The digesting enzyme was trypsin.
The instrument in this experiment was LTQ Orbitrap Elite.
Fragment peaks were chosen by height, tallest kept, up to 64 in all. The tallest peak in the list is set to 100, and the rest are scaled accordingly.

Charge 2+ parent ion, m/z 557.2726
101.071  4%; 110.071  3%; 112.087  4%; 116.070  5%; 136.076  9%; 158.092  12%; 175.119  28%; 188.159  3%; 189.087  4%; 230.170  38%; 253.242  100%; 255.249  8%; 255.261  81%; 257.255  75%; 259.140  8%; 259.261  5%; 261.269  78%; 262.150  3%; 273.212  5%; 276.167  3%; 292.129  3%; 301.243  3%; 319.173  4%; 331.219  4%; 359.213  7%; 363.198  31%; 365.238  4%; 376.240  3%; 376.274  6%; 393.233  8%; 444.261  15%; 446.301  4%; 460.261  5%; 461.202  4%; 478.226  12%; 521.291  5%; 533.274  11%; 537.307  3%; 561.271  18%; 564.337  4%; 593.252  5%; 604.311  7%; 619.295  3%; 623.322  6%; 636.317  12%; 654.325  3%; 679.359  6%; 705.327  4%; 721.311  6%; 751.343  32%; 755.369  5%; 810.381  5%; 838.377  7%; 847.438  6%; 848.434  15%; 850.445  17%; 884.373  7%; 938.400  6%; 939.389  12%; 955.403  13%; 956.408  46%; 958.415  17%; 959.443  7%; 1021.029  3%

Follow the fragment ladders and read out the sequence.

The 2+ precursor at m/z 557.2726 corresponds to a neutral mass of 1112.531 Da.

The y ladder begins at 19.018 (water plus a proton) and is read from the C-terminus:
y1 175.119: +156.101 = R
y2 276.167: +101.048 = T
y3 363.198: +87.031 = S
y4 478.226: +115.028 = D
y5 593.252: +115.026 = D
y6 721.311: +128.059 = Q
Subtract the last y ion from the whole peptide (MH+): 392.23 = Y with the terminal +229.16

For the b series, read from the N-terminus and start from a proton (1.007):
b1 393.233: +392.226 = Y with the terminal +229.16
b2 521.291: +128.058 = Q
b3 636.317: +115.026 = D
b4 751.343: +115.026 = D
b5 838.377: +87.034 = S
From the final b ion to the whole peptide (MH+ minus water): 257.15 = perhaps R + T (order unknown)

The matching sequence is [TMT6plex]-YQDDSTR, which has a calculated mass of 1112.530 Da.

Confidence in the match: 99%
Fragment assignments: 101.07 immonium Q, 112.09 immonium R-NH3, 136.08 immonium Y, 158.09 y1-NH3, 175.12 y1, 230.17 cleaved tag, 259.14 y2-NH3, 276.17 y2, 363.20 y3, 365.24 a1, 393.23 b1, 461.20 y4-NH3, 478.23 y4, 521.29 b2, 593.25 y5, 619.30 b3-NH3, 636.32 b3, 721.31 y6, 751.34 b4, 810.38 a5, 838.38 b5